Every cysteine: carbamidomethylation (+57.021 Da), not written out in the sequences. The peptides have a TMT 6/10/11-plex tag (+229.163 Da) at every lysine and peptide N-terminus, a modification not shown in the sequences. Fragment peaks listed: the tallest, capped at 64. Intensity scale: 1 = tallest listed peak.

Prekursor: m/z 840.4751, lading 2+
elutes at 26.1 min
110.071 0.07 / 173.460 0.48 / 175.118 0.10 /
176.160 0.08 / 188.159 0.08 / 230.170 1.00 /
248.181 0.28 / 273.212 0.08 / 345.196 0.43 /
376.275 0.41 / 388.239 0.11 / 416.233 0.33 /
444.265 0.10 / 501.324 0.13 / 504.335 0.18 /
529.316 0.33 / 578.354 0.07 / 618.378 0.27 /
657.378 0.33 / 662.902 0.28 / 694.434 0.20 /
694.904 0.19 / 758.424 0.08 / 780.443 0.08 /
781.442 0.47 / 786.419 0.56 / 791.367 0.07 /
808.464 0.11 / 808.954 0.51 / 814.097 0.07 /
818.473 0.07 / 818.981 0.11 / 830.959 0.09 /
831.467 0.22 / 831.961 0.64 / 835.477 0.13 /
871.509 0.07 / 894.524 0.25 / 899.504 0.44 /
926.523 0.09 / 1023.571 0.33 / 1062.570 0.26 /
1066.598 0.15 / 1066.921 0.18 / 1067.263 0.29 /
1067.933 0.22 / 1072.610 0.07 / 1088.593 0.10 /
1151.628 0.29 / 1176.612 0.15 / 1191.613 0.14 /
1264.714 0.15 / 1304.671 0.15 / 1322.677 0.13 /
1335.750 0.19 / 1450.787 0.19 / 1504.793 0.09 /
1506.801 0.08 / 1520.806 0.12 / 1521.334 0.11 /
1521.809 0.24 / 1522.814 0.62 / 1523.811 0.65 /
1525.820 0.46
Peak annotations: 230.170 -> whole tag, 345.196 -> b1, 376.275 -> y1, 388.239 -> a2, 416.233 -> b2, 501.324 -> a3, 504.335 -> y2, 529.316 -> b3, 618.378 -> y3, 657.378 -> b4, 758.424 -> a5, 781.442 -> y4, 786.419 -> b5, 831.467 -> prec-H2O++, 831.961 -> prec-NH3++, 871.509 -> a6, 894.524 -> y5, 899.504 -> b6, 1023.571 -> y6, 1062.570 -> b7, 1151.628 -> y7, 1176.612 -> b8, 1264.714 -> y8, 1304.671 -> b9, 1335.750 -> y9
First choice: DALQEIYNQK 99%
Formula: C69[13C]8H124N16[15N]2O23 | Calculated mass: 1678.9296 Da | Error: +3.6 ppm | Intensity explained: 52% | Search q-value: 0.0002 | Protein: 1-acyl-sn-glycerol-3-phosphate acyltransferase gamma (AGPAT3, Q9NRZ7) | Protein positions: 282-291 | Order taken from the database: none

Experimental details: Derived from Homo sapiens. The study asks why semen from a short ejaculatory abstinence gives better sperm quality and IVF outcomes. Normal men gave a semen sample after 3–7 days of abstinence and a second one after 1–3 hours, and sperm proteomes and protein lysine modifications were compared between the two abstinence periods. Conditions of this sample: material: sperm from semen; clinical group: normal. Protein digestion was performed with trypsin. Instrument and fragmentation method: Orbitrap Fusion, HCD.